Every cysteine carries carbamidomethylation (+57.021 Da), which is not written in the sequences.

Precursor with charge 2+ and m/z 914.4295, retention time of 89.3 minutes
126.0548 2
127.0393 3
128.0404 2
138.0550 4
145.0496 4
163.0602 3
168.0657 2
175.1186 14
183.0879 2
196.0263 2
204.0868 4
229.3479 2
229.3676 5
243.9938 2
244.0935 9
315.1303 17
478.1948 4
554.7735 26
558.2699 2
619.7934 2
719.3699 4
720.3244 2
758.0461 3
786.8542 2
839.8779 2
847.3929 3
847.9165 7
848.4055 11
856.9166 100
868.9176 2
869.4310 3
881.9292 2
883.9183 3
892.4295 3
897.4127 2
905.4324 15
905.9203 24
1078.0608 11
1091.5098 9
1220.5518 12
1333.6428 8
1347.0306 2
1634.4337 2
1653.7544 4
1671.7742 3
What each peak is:
mz,ion
175.1186,y1 +R
554.7735,y9++
856.9166,y14++
244.0935,b2 +DQ
315.1303,b3 +A
478.1948,b4 +Y
720.3244,b6 +LE
1653.7544,b14
1091.5098,y9-NH3
1220.5518,y10-NH3
1333.6428,y11-NH3
847.9165,y14-H2O++
848.4055,y14-NH3++
905.4324,precursor-H2O++
905.9203,precursor-NH3++
First choice: DQAYLEGTCMQSLRR
Assignment confidence: 90%
Lower-ranked matches: -
Molecular formula: C74H122N24O26S2 | Theoretical neutral mass: 1826.8404 Da | Precursor error: +2.2 ppm | Share of listed intensity explained: 75% | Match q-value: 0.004 | Precursor neutral mass: 1826.844 Da | Order taken from the database: L5-E6, G7-R14

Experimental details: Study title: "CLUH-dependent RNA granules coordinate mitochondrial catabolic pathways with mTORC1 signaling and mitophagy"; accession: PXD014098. Taxonomy: Mus musculus. Peptides were produced with trypsin as the protease. Recorded with HCD fragmentation (instrument: Q Exactive).